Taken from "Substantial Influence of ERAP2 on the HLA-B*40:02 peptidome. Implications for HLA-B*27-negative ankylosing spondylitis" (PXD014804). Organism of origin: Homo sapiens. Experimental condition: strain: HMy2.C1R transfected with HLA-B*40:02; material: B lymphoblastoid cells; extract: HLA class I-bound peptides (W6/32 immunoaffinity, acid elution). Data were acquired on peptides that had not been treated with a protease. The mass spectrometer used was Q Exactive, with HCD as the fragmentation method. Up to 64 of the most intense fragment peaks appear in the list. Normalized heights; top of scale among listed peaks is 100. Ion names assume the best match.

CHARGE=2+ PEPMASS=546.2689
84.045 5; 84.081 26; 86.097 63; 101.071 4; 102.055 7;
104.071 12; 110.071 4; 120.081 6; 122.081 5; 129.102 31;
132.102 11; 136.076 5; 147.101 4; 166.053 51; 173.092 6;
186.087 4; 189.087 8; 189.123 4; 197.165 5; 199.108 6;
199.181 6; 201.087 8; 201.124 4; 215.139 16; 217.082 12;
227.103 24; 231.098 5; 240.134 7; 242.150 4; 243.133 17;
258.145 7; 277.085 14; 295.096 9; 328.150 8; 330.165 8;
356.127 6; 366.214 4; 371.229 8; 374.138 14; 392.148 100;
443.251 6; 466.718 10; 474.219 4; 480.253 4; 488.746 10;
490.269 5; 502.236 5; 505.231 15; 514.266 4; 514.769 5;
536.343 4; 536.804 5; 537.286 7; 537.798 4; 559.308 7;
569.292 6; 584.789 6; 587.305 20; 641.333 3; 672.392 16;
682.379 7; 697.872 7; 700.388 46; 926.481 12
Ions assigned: 392.148: y3, 86.097: immonium L/I, 166.053: y1, 700.388: b6, 84.081: immonium K-NH3, 227.103: internal PE, 587.305: b5, 243.133: internal EI, 672.392: a6, 215.139: internal EI-CO, 505.231: y4, 374.138: y3-H2O, 277.085: y2-H2O, 926.481: b8, 217.082: internal ES, 295.096: y2, 330.165: internal SEI, 328.150: b3-NH3, 189.087: internal ES-CO, 258.145: b2, 240.134: b2-H2O, 682.379: b6-H2O, 102.055: immonium E, 559.308: a5, 443.251: internal SEIL, 569.292: b5-H2O, 199.108: internal PE-CO, 231.098: y2-CH4SO, 514.769: precursor-CH4SO^2 isotope, 84.045: immonium E-H2O, 514.266: precursor-CH4SO^2, 474.219: b4
Shortlist:
1) KESEILPEM(ox) (almost certain)
Chemical formula: C46H78N10O18S
Theoretical neutral mass: 1090.5216 Da
Bond coverage: 6 of 8
Taxon: Homo sapiens
Observed mass: 1090.523 Da